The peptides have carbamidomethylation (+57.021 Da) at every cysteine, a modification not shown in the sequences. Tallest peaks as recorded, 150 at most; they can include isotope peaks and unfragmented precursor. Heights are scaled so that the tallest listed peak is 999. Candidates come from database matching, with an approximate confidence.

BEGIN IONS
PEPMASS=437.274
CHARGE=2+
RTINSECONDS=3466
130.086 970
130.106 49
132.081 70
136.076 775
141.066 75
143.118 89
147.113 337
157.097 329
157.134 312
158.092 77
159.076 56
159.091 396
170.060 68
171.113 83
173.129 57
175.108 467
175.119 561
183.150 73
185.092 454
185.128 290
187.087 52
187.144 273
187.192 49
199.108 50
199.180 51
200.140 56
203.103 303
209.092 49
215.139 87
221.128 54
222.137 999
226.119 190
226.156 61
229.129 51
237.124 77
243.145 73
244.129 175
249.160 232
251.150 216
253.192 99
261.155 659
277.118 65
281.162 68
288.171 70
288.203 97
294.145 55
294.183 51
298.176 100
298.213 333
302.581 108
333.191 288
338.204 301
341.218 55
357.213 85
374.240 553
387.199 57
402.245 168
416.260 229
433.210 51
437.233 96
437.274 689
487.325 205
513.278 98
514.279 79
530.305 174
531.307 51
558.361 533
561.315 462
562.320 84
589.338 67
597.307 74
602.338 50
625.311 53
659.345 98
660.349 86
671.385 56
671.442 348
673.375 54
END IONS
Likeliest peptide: TTLAILNK
Assignment confidence: confident, 99%
Modified residues: none
Intensity explained: 41%
Bond coverage: 6 of 7
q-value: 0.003
Neutral mass: 872.533 Da
Residues whose order the peaks leave open: none
Explained peaks:
130.086  y1-NH3+
147.113  y1+
175.108  a2+
185.092  b2-H2O+
203.103  b2+
243.145  y2-H2O+
244.129  y2-NH3+
261.155  y2+
298.176  b3-H2O+
298.213  internal LAI
341.218  internal ILN
357.213  y3-NH3+
374.240  y3+
437.274  parent++
487.325  y4+
558.361  y5+
671.442  y6+

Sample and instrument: Origin (species): Cajanus cajan. Conditions of this sample: material: leaf. Digestion of the proteins employed trypsin. Mass spectrometer used: Q Exactive HF.